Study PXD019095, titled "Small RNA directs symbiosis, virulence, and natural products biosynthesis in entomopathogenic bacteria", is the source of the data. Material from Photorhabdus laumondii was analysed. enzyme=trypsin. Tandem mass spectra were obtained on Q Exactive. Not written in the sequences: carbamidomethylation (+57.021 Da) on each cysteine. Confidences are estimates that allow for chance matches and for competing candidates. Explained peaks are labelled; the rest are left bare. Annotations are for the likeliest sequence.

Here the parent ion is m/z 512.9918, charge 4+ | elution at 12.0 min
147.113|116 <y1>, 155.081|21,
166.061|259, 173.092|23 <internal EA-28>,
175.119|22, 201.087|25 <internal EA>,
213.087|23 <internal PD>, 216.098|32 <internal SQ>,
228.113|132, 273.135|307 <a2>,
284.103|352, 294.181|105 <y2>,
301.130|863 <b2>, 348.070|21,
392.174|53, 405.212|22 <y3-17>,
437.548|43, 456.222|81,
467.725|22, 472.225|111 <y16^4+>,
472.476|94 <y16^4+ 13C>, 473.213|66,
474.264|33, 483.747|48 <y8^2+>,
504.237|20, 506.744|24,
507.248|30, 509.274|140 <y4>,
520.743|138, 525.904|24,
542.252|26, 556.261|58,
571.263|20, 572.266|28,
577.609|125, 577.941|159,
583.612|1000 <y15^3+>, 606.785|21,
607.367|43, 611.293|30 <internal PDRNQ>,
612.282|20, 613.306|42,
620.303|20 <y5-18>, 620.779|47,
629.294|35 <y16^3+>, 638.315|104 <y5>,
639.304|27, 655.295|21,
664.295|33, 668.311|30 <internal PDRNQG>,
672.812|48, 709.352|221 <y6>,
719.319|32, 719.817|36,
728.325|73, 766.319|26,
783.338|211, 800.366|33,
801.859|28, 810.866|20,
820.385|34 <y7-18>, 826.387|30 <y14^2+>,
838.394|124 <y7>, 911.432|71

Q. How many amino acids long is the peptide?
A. 17 residues.

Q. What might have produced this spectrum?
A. YHPDRNQGDKEAESQFK
Assignment confidence: 0.99
Runners-up: -